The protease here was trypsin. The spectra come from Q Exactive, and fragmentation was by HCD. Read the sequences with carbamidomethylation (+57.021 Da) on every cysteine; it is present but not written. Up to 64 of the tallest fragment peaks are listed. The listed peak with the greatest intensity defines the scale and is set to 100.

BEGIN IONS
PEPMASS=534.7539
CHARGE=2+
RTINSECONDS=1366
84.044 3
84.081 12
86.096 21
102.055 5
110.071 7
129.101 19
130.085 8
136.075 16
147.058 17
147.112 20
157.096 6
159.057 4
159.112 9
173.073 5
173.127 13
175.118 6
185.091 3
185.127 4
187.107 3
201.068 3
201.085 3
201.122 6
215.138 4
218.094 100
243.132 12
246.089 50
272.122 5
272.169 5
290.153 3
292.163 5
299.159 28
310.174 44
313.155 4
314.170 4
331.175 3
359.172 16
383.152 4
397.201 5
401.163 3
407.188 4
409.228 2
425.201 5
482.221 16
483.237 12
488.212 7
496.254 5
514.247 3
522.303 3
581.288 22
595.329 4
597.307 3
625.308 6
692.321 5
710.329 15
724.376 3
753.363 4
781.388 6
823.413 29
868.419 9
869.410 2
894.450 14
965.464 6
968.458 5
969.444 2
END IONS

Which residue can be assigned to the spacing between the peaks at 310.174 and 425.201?
That is a gap of 115.027, so it matches aspartate (D) (residue mass 115.027).

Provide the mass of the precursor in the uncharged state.
In daltons, 1067.493, from (m/z − 1.00728) × 2.

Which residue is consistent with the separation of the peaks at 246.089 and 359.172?
Observed difference: 113.083. Matching residue: leucine or isoleucine (L/I). Residue mass: 113.084.

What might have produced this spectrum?
[+43.0058]-MALEVGDYK - very likely, 90%

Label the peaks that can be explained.
218.094 a2, 246.089 b2, 310.174 y2, 823.413 y7, 581.288 y5, 86.096 imm L/I, 147.112 y1, 129.101 y1-H2O, 147.058 a1, 482.221 y4, 359.172 b3, 136.075 imm Y, 710.329 y6, 894.450 y8, 243.132 int LE, 84.081 imm K-NH3, 130.085 y1-NH3, 488.212 b4, 157.096 int VG, 272.122 int VGD, 425.201 y3, 692.321 y6-H2O, 102.055 imm E, 292.163 y2-H2O, 314.170 int ALE, 215.138 int LE-CO, 407.188 y3-H2O, 185.127 int AL, 84.044 imm E-H2O, 331.175 a3, 401.163 int EVGD

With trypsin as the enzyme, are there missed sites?
Zero missed sites.

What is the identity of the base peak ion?
That's a2 at m/z 218.094, in other words the first 2 residues (MA), charge 1+, minus CO.